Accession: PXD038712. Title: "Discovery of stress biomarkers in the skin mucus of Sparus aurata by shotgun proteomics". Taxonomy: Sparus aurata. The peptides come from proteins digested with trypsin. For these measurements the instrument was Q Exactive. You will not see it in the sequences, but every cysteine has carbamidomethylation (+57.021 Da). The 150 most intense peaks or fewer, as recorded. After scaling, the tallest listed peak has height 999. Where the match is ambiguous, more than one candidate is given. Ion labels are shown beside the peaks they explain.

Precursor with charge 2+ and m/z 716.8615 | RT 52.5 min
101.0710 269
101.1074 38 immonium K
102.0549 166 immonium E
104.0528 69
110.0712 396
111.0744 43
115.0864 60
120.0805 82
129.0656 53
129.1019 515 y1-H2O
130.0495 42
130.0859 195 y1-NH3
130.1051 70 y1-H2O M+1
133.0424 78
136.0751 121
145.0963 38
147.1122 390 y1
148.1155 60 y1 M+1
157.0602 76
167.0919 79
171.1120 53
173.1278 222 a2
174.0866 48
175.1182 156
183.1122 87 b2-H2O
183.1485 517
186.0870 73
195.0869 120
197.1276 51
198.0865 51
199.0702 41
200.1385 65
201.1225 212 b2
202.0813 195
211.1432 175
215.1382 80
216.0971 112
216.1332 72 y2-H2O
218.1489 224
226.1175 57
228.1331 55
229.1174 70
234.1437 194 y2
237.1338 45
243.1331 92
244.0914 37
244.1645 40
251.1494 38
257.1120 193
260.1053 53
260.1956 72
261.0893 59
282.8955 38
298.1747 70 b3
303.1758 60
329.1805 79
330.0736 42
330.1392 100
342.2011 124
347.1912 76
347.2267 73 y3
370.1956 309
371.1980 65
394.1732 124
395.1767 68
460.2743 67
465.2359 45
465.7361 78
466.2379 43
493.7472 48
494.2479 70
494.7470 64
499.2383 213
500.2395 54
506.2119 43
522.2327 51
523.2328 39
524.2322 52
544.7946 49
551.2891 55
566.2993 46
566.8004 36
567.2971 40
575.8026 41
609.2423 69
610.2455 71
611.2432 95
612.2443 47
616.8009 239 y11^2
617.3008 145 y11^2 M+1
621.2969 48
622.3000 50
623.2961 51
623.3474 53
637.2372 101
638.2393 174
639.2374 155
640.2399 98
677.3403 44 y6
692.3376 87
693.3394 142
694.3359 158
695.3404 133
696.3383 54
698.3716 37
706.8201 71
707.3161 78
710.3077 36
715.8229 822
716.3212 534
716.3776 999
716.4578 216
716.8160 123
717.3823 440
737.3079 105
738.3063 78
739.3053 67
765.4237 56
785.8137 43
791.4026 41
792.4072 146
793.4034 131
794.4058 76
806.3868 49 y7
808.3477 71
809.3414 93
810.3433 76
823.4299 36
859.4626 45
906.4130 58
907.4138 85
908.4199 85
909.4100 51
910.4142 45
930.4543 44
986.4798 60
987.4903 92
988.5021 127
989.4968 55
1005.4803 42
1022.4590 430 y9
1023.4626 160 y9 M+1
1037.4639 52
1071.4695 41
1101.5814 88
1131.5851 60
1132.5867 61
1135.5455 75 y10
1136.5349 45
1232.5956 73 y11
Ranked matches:
1. SIPISEENTDLSK | almost certain
Chemical formula: C60H101N15O25
Bond coverage: 8 of 12
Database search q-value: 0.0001
Source protein: Desmoglein-2-like (LOC115592030, A0A671UXE2)
Location: 387-399
Taxon: Sparus aurata
Observed mass: 1431.708 Da